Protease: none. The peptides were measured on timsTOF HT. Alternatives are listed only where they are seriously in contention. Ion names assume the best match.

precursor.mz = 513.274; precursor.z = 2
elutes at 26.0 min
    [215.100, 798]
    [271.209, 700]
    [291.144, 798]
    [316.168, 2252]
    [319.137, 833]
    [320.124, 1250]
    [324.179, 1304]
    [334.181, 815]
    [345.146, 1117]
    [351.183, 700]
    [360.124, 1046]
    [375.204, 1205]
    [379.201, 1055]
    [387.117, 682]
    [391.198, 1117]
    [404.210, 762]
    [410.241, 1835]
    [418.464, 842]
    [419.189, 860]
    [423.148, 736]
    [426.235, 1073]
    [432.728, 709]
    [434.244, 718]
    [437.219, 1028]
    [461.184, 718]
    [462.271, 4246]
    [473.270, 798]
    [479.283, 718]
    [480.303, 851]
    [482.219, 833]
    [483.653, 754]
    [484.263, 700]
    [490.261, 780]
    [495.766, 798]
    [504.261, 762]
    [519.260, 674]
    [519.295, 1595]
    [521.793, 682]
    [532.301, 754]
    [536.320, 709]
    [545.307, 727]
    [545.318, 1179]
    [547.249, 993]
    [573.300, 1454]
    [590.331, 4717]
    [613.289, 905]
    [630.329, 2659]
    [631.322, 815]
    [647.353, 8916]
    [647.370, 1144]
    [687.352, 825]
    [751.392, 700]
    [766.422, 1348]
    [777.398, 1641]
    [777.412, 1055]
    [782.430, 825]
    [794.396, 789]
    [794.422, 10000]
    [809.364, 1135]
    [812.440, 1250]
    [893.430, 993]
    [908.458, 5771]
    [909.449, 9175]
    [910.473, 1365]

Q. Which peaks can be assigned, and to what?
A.
ion	m/z
y3	379.20
b4	462.27
b5	590.33
b6	647.35
b6++	324.18
b7	794.42
b8	908.46
y2-NH3	215.10
y4-NH3	419.19
y5-NH3	547.25
b5-NH3	573.30
b6-NH3	630.33
b7-NH3	777.40
a7	766.42

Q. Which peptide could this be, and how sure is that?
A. KGLYQGFNV - very strong

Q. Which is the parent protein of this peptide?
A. ADP/ATP translocase 2 (Slc25a5, P51881), residues 171 to 179.

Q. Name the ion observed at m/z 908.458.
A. That peak, m/z 908.458, is b8: the first 8 residues (KGLYQGFN), charge 1+.

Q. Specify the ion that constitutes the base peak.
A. The peak at m/z 794.422 is assigned to b7, which represents the first 7 residues (KGLYQGF), charge 1+.

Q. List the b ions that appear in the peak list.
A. b4, b5, b6, b7 and b8.